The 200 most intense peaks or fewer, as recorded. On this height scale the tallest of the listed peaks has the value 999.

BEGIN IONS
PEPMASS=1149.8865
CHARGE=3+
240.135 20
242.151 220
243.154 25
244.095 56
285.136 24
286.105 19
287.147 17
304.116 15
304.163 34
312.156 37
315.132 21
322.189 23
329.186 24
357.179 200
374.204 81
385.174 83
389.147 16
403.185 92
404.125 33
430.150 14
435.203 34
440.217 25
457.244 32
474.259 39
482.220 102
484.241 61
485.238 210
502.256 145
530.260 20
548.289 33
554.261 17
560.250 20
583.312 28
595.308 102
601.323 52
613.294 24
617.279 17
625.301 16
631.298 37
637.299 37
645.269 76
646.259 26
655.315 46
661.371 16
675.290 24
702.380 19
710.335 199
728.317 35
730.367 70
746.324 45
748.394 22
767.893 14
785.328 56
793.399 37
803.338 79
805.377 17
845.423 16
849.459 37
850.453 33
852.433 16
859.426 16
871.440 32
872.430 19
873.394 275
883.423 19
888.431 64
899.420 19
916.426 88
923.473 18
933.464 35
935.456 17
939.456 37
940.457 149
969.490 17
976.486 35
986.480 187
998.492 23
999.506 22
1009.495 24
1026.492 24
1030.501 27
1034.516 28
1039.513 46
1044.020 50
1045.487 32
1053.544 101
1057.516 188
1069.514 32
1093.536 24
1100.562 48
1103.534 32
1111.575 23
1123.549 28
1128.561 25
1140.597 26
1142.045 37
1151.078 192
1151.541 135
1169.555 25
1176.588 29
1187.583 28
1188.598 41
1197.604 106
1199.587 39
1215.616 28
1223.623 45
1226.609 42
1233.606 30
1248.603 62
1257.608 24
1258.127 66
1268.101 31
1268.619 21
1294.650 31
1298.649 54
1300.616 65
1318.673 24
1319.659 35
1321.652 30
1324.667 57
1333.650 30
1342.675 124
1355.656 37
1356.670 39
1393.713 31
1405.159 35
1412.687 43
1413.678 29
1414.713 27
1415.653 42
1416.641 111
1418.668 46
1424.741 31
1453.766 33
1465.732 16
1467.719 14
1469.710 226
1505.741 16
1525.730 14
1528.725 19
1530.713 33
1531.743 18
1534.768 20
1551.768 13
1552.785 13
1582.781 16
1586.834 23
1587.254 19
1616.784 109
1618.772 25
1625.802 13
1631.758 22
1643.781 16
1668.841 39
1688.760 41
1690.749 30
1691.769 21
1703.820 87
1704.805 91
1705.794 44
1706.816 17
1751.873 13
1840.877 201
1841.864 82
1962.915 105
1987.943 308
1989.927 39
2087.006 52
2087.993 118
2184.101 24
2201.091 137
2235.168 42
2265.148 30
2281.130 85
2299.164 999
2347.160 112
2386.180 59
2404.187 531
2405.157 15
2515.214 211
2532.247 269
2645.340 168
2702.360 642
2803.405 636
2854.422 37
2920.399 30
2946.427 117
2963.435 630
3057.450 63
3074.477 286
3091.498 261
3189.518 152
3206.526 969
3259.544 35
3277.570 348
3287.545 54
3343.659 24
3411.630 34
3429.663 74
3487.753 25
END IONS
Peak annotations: 304.16 = y2 +ER, 435.20 = y3 +M, 548.29 = y4 +L, 661.37 = y5 +L, 849.46 = y7 +TS, 1053.54 = y9 +GF, 1197.60 = y11 +GS, 1298.65 = y12 +T, 1355.66 = y13 +G, 1412.69 = y14 +G, 1469.71 = y15 +G, 1616.78 = y16 +F, 1703.82 = y17 +S, 1840.88 = y18 +H, 1987.94 = y19 +F, 2087.01 = y20 +V, 1044.02 = y20++, 1100.56 = y21++ +L, 2347.16 = y22 +F, 2404.19 = y23 +G, 2532.25 = y24 +Q, 2645.34 = y25 +L, 2702.36 = y26 +G, 2803.41 = y27 +T, 2963.44 = y28 +C[+57.0215], 3091.50 = y29 +Q, 3206.53 = y30 +D, 1069.51 = y30+++, 3277.57 = y31 +A, 242.15 = b2 +[+57.0215]-LA, 357.18 = b3 +D, 485.24 = b4 +Q, 645.27 = b5 +C[+57.0215], 746.32 = b6 +T, 803.34 = b7 +G, 916.43 = b8 +L, 322.19 = y5-H2O++, 1123.55 = y10-NH3, 2386.18 = y23-H2O, 2515.21 = y24-NH3, 1258.13 = y24-NH3++, 1342.68 = y26-H2O++, 2946.43 = y28-NH3, 3074.48 = y29-NH3, 3189.52 = y30-NH3, 3259.54 = y31-H2O, 785.33 = b7-H2O, 1009.50 = b18-H2O++, 329.19 = a3, 457.24 = a4, 617.28 = a5, 888.43 = a8, 244.10 = internal-DQ, 285.14 = internal-FH, 315.13 = internal-ADQ, 404.13 = internal-DQC[+57.0215], 243.15 = b2 13C, 1356.67 = y13 13C, 2087.99 = y20 13C
Best match: [+57.0215]-LADQC[+57.0215]TGLQGFLVFHSFGGGTGSGFTSLLMER
ID confidence: probable, 85%
Modified residues: carbamidomethylation on the N-terminus and carbamidomethylation on C5
Molecular formula: C152H231N41O47S2
Calculated mass: 3446.6387 Da
Share of listed intensity explained: 55%
Bonds covered: 27 of 31
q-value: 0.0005
Neutral mass: 3446.638 Da
Order not shown by the fragments: G22-S23, G24-F25, T26-S27, E31-R32

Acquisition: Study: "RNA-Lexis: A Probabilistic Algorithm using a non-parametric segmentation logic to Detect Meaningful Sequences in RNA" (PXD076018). Organism of origin: Homo sapiens. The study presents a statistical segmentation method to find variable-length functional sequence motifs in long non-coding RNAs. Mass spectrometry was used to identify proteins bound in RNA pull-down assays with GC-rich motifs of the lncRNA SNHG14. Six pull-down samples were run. The proteins had been digested by trypsin. Which instrument? Orbitrap Exploris 480. The software merged each recognised isotope cluster into one peak at charge 1.